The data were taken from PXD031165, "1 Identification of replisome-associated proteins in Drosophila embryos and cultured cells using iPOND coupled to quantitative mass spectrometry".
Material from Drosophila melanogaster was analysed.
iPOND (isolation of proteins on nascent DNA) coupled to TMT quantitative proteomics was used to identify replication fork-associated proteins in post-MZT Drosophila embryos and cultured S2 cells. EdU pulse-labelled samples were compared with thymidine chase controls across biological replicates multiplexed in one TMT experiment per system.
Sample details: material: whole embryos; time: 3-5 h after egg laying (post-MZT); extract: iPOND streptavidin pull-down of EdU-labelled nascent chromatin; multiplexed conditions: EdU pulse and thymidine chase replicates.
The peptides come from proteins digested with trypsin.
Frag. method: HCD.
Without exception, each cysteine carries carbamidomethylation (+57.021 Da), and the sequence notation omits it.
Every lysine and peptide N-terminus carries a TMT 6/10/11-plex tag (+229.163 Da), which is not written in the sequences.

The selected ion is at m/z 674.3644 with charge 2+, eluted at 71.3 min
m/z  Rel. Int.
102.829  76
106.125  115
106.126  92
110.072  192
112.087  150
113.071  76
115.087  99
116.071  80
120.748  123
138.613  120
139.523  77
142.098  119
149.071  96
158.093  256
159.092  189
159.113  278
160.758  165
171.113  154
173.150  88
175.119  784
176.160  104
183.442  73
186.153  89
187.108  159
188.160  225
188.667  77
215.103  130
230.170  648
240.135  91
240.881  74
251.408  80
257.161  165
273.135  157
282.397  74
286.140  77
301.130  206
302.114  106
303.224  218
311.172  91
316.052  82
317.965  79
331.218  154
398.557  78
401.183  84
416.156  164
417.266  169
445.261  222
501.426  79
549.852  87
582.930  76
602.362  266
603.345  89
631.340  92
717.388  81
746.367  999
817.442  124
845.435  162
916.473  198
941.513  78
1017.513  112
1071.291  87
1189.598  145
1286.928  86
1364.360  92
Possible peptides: {"TNWDVAASVR": "secure, 99%"}
PTMs: only the fixed ones | Bonds covered: 7 of 9 | Source protein: SWI/SNF-related matrix-associated actin-dependent regulator of chromatin subfamily A containing DEAD/H box 1 homolog (Etl1, Q9VL72) | Location: 107-116 | Taxon: Drosophila melanogaster | Order taken from the database: A7-V9
Interpreted peaks:
- imm(R-NH3), 112.087
- y1-NH3, 158.093
- imm(W), 159.092
- internal SV-CO, 159.113
- internal VA, 171.113
- y1, 175.119
- internal SV, 187.108
- internal DV, 215.103
- intact tag, 230.170
- y2-NH3, 257.161
- internal NW-CO, 273.135
- internal DVA, 286.140
- internal NW, 301.130
- internal WD, 302.114
- a1, 303.224
- b1, 331.218
- internal WDV, 401.183
- internal NWD, 416.156
- a2, 417.266
- b2, 445.261
- y6, 602.362
- a3, 603.345
- b3, 631.340
- y7, 717.388
- b4, 746.367
- a5, 817.442
- b5, 845.435
- b6, 916.473
- y9, 1017.513